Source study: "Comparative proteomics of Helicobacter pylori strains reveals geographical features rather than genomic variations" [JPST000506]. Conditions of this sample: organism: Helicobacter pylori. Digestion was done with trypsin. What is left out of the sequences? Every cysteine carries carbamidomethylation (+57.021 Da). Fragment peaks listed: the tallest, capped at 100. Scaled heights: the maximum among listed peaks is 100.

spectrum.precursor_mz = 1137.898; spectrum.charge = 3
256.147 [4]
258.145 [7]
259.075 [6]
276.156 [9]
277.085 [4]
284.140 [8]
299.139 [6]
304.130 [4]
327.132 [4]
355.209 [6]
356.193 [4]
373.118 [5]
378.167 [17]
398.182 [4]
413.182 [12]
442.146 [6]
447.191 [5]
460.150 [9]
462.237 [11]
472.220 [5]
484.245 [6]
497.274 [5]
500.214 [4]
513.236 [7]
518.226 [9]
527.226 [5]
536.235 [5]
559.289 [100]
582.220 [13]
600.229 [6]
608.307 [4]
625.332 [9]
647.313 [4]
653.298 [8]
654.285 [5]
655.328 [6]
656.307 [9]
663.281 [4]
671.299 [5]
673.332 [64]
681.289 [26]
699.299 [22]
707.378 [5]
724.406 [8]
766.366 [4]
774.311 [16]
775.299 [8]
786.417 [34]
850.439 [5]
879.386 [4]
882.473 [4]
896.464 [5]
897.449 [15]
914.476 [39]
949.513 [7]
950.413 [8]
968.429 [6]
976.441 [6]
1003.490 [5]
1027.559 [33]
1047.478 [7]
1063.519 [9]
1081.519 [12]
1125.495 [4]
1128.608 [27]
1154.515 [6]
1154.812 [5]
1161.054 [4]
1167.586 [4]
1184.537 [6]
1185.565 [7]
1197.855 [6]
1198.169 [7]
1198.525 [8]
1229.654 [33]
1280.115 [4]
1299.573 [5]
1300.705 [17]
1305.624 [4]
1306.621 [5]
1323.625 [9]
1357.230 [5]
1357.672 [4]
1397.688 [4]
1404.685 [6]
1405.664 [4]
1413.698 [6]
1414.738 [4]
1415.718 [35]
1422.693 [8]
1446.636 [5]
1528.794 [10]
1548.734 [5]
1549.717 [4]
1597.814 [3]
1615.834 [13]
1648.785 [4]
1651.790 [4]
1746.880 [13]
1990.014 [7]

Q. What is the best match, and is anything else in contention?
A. VDYYGTPTALNQVGSVMSLDATTLQINPWEK
Match probability: 0.99

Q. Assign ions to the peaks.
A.
| m/z | ion |
|---|---|
| 276.156 | y2 |
| 462.237 | y3 |
| 559.289 | y4 |
| 673.332 | y5 |
| 786.417 | y6 |
| 914.476 | y7 |
| 1027.559 | y8 |
| 1128.608 | y9 |
| 1229.654 | y10 |
| 1415.718 | y12 |
| 1528.794 | y13 |
| 1615.834 | y14 |
| 1746.880 | y15 |
| 1990.014 | y18 |
| 378.167 | b3 |
| 699.299 | b6 |
| 1081.519 | b10 |
| 1323.625 | b12 |
| 1422.693 | b13 |
| 258.145 | y2-H2O |
| 656.307 | y5-NH3 |
| 896.464 | y7-H2O |
| 897.449 | y7-NH3 |
| 1597.814 | y14-H2O |
| 681.289 | b6-H2O |
| 879.386 | b8-H2O |
| 1063.519 | b10-H2O |
| 1305.624 | b12-H2O |
| 1404.685 | b13-H2O |
| 1405.664 | b13-NH3 |
| 1548.734 | b15-H2O |
| 1549.717 | b15-NH3 |
| 1648.785 | b16-NH3 |
| 256.147 | internal PW-CO |
| 284.140 | internal PW |
| 299.139 | internal YY-CO |
| 327.132 | internal YY |
| 356.193 | internal LNQ |
| 398.182 | internal NPW |
| 413.182 | internal PWE |
| 447.191 | internal MSLD |
| 497.274 | internal PTALN |
| 527.226 | internal NPWE |
| 625.332 | internal PTALNQ |
| 1306.621 | b12-H2O isotope |

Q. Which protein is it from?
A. Ribosome-recycling factor (frr, A0A1V3AZD3, Helicobacter pylori), residues 42 to 72.

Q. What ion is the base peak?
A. It is y4 at m/z 559.289: the last 4 residues (PWEK), charge 1+.